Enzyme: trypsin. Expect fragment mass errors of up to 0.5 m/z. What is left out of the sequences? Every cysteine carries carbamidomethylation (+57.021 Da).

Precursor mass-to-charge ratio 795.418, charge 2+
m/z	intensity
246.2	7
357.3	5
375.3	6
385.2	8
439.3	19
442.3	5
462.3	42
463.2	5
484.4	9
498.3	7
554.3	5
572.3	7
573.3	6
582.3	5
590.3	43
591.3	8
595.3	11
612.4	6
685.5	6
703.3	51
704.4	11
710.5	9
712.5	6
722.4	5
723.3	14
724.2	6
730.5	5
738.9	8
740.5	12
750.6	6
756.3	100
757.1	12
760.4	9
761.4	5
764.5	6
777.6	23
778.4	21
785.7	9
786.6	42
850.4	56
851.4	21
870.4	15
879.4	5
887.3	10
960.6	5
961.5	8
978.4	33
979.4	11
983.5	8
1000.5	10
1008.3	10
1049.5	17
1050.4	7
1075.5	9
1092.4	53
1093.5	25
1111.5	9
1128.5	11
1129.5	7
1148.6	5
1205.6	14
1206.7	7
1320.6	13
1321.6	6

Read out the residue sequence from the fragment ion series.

Precursor m/z 795.418, charge 2+, neutral mass 1588.821 Da.

y ions: C-terminus first, starting mass water plus a proton (19.018):
y2 246.2: +227.2 = maybe A + R, or K/Q + V, or L/I + N; order not shown
y3 375.3: +129.1 = E
y4 462.3: +87.0 = S
y5 590.3: +128.0 = K/Q
y6 703.3: +113.0 = L/I
y7 850.4: +147.1 = F
y8 978.4: +128.0 = K/Q
y9 1092.4: +114.0 = N
y10 1205.6: +113.2 = L/I
y11 1320.6: +115.0 = D
Taking the last y ion from MH+ leaves 269.2 = maybe L/I + R; order not shown

b series, reading in from the N-terminus, initial value a proton (1.007):
b 385.2: +384.2 = an open gap
b 498.3: +113.1 = L/I
b 612.4: +114.1 = N
b 740.5: +128.1 = K/Q
b 887.3: +146.8 = F
b 1000.5: +113.2 = L/I
b 1128.5: +128.0 = K/Q

What the steps support is [gap 269.2]DLN(K/Q)FL(K/Q)SE[gap 227.2]; they leave the rest open. I and L are not distinguished.

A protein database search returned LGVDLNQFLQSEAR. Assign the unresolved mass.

LGV weighs 269.174, for the gap of 269.2.
AR weighs 227.138, for the gap of 227.2.
Peptide mass: 1588.821 Da (calculated).

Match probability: 99%
Matched peaks:
mz,ion
246.2,y2
375.3,y3
385.2,b4
462.3,y4
463.2,y4 iso1
498.3,b5
572.3,y5-H2O
590.3,y5
591.3,y5 iso1
595.3,b6-NH3
612.4,b6
685.5,y6-H2O
703.3,y6
704.4,y6 iso1
710.5,y12^2
722.4,b7-H2O
723.3,b7-NH3
724.2,b7-NH3 iso1
738.9,y13^2
740.5,b7
786.6,parent-H2O^2
850.4,y7
851.4,y7 iso1
870.4,b8-NH3
887.3,b8
961.5,y8-NH3
978.4,y8
979.4,y8 iso1
983.5,b9-NH3
1000.5,b9
1075.5,y9-NH3
1092.4,y9
1093.5,y9 iso1
1111.5,b10-NH3
1128.5,b10
1129.5,b10 iso1
1205.6,y10
1206.7,y10 iso1
1320.6,y11
1321.6,y11 iso1